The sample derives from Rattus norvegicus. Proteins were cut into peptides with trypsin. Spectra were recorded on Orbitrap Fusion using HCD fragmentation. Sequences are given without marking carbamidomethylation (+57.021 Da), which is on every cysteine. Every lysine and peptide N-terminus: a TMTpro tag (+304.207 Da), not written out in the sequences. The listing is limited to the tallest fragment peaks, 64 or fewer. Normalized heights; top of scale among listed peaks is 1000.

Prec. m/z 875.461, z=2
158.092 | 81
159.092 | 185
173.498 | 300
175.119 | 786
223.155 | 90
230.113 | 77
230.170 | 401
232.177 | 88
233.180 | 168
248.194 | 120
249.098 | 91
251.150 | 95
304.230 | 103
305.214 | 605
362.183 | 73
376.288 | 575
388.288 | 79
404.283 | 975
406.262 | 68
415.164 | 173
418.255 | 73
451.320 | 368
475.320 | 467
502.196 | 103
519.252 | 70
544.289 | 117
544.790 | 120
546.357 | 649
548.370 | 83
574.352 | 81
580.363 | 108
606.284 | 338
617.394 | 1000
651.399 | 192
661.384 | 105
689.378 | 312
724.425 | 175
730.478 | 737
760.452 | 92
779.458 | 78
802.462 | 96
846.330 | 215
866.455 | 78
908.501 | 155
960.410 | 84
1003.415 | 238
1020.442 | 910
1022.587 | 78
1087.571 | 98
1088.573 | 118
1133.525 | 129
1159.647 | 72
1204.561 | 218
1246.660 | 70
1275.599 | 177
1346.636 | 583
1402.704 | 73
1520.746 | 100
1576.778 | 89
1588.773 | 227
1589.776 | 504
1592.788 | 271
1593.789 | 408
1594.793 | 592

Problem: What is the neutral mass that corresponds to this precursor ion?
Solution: Taking the proton mass 1.00728 off the m/z and then multiplying by 2 gives 1748.907 Da.

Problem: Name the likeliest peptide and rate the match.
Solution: VAAALPGMESTQDR [confident]

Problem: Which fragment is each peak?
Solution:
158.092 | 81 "y1-NH3"
159.092 | 185 "unassigned"
173.498 | 300 "unassigned"
175.119 | 786 "y1"
223.155 | 90 "unassigned"
230.113 | 77 "internal-TQ"
230.170 | 401 "unassigned"
232.177 | 88 "unassigned"
233.180 | 168 "unassigned"
248.194 | 120 "unassigned"
249.098 | 91 "unassigned"
251.150 | 95 "unassigned"
304.230 | 103 "unassigned"
305.214 | 605 "cleaved tag"
362.183 | 73 "unassigned"
376.288 | 575 "a1"
388.288 | 79 "unassigned"
404.283 | 975 "b1"
406.262 | 68 "unassigned"
415.164 | 173 "internal-PGME"
418.255 | 73 "unassigned"
451.320 | 368 "unassigned"
475.320 | 467 "b2"
502.196 | 103 "internal-PGMES"
519.252 | 70 "y4"
544.289 | 117 "unassigned"
544.790 | 120 "unassigned"
546.357 | 649 "b3"
548.370 | 83 "unassigned"
574.352 | 81 "unassigned"
580.363 | 108 "unassigned"
606.284 | 338 "y5"
617.394 | 1000 "b4"
651.399 | 192 "unassigned"
661.384 | 105 "unassigned"
689.378 | 312 "unassigned"
724.425 | 175 "unassigned"
730.478 | 737 "b5"
760.452 | 92 "unassigned"
779.458 | 78 "unassigned"
802.462 | 96 "unassigned"
846.330 | 215 "unassigned"
866.455 | 78 "precursor-H2O++"
908.501 | 155 "unassigned"
960.410 | 84 "unassigned"
1003.415 | 238 "y9-NH3"
1020.442 | 910 "y9"
1022.587 | 78 "unassigned"
1087.571 | 98 "unassigned"
1088.573 | 118 "unassigned"
1133.525 | 129 "y10"
1159.647 | 72 "unassigned"
1204.561 | 218 "y11"
1246.660 | 70 "unassigned"
1275.599 | 177 "y12"
1346.636 | 583 "y13"
1402.704 | 73 "unassigned"
1520.746 | 100 "unassigned"
1576.778 | 89 "unassigned"
1588.773 | 227 "unassigned"
1589.776 | 504 "unassigned"
1592.788 | 271 "unassigned"
1593.789 | 408 "unassigned"
1594.793 | 592 "unassigned"